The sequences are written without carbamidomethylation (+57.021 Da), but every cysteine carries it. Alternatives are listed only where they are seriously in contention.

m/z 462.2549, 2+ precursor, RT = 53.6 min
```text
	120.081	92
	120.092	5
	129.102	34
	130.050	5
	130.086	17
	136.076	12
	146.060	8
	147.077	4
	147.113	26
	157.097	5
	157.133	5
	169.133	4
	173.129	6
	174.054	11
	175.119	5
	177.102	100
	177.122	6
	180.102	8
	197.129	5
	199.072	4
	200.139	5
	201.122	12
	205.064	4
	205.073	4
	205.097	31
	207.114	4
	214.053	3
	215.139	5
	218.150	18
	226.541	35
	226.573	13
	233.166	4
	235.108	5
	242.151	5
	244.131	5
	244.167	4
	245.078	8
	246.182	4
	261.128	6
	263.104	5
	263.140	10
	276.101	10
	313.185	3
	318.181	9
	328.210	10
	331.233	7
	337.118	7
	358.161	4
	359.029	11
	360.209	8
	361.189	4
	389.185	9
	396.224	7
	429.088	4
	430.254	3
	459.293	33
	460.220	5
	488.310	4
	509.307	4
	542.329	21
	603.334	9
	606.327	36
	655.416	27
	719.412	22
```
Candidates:
* GFLM(ox)GALAK (very high, 99%)
Calculated mass: 922.4946 Da | Error: +0.7 ppm | Matched intensity: 68% | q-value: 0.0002 | Source protein: pullulanase (Ferpe_1793, H9UEA3) | Residues: 615-623 | Organism: Fervidobacterium pennivorans | Observed mass: 922.495 Da | Stretches of unproven order: G1-F2, G5-A6
Peak assignments:
ion	m/z
a2	177.102
imm. F	120.081
y6	606.327
y1-H2O	129.102
y5	459.293
b2	205.097
y7-CH4SO	655.416
y1	147.113
y7	719.412
y6-CH4SO	542.329
y2	218.150
y1-NH3	130.086
y2-NH3	201.122
int(M(ox)GA)	276.101
y7-CH4SO++	328.210
int(LM(ox)GA)	389.185
b3	318.181
y7++	360.209
y3	331.233
int(LM(ox))	261.128
int(GAL)	242.151
y2-H2O	200.139
int(M(ox)G)	205.064
parent-CH4SO++	430.254
int(GALA)	313.185

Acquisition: Sample species: Fervidobacterium pennivorans DSM 9078. Sample details: strain: DSM 9078; genome: CP003260. The digest was prepared with trypsin. Note that the instrument was Orbitrap Exploris 480.